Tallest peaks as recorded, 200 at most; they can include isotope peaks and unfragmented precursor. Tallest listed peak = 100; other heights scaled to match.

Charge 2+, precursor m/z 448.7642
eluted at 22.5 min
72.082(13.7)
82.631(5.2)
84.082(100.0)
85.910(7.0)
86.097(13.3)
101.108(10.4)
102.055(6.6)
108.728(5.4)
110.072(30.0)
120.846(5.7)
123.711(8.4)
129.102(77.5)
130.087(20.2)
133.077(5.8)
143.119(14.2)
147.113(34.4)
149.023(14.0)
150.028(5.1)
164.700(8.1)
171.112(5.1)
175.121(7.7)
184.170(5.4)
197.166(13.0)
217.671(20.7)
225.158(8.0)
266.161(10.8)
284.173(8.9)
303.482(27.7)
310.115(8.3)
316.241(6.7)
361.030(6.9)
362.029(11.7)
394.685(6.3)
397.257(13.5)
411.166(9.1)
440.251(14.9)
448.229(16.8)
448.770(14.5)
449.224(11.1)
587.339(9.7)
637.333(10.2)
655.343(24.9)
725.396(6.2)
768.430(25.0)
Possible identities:
1. KLEELHK (prob. 0.50)
2. KIEELHK (prob. 0.50)
The I/L forms fit the peaks equally well.
Explained peaks (best match): 84.082 Imm-K-NH3, 86.097 Imm-L/I, 101.108 a(1), 102.055 Imm-E, 110.072 Imm-H, 129.102 y(1)-H2O, 130.087 y(1)-NH3, 147.113 y(1), 225.158 b(2)-NH3, 266.161 y(2)-H2O, 284.173 y(2), 397.257 y(3), 440.251 parent-NH3^2, 637.333 y(5)-H2O, 655.343 y(5), 768.430 y(6)

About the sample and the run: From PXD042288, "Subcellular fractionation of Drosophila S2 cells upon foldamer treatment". Species sampled: Drosophila melanogaster. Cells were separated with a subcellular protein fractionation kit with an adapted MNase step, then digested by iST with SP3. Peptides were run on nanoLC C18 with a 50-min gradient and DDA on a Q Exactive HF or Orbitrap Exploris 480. Sample details: material: cultured cells; medium: Schneider's Drosophila medium; time: 48 h. The peptides come from proteins digested with trypsin. Mass spectrometer Q Exactive HF, fragmentation HCD.